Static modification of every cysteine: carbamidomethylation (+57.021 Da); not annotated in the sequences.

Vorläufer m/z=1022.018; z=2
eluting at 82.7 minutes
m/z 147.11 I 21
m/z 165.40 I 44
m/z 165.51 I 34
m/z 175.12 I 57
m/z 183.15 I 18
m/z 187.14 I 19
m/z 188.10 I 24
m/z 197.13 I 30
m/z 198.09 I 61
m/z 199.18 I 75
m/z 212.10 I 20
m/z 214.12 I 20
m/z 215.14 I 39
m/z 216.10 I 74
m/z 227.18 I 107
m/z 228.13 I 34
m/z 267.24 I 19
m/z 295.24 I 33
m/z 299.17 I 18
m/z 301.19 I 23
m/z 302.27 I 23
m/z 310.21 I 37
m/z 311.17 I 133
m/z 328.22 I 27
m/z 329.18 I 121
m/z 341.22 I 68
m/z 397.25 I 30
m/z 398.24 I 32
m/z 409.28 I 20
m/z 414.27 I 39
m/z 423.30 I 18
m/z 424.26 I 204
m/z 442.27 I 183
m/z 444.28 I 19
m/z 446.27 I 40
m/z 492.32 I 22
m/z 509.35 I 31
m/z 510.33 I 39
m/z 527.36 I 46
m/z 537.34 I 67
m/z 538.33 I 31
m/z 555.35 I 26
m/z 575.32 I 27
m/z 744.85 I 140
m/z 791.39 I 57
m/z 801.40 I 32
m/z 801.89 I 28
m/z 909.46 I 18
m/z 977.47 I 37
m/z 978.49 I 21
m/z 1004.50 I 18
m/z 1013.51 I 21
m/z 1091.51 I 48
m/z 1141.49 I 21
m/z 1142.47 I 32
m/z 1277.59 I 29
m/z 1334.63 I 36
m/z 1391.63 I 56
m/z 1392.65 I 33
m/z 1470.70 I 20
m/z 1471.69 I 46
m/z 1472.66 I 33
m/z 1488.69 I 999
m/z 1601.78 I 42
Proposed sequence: ILNTLPGGWNWSEESIAR
Reliability: firm
Theoretical neutral mass: 2042.0221 Da
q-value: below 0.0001
Taxon: Ectocarpus siliculosus
Observed mass: 2042.021 Da
Fragment ions: 175.12 y1+, 446.27 y4+, 575.32 y5+, 791.39 y7+, 977.47 y8+, 1091.51 y9+, 1277.59 y10+, 1334.63 y11+, 1391.63 y12+, 1488.69 y13+, 744.85 y13++, 1601.78 y14+, 801.40 y14++, 227.18 b2+, 341.22 b3+, 442.27 b4+, 555.35 b5+, 1470.70 y13-H2O+, 424.26 b4-H2O+, 537.34 b5-H2O+, 538.33 b5-NH3+, 199.18 a2+, 414.27 a4+, 527.36 a5+, 1013.51 precursor-NH3++, 187.14 internal TL-CO, 188.10 internal NT-CO, 197.13 internal TL-H2O, 198.09 internal NT-H2O, 212.10 internal PGG, 215.14 internal TL, 216.10 internal NT, 228.13 internal LN, 311.17 internal LNT-H2O, 329.18 internal LNT

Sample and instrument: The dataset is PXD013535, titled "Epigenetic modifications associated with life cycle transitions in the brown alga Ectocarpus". The sample is from Ectocarpus siliculosus. Recorded for this sample: strain: Ec32; material: histones from isolated nuclei; extract: acid-extracted histones, SDS-PAGE gel band, protease digest. The protease here was trypsin. MS/MS on Q Exactive HF-X, fragmentation by HCD.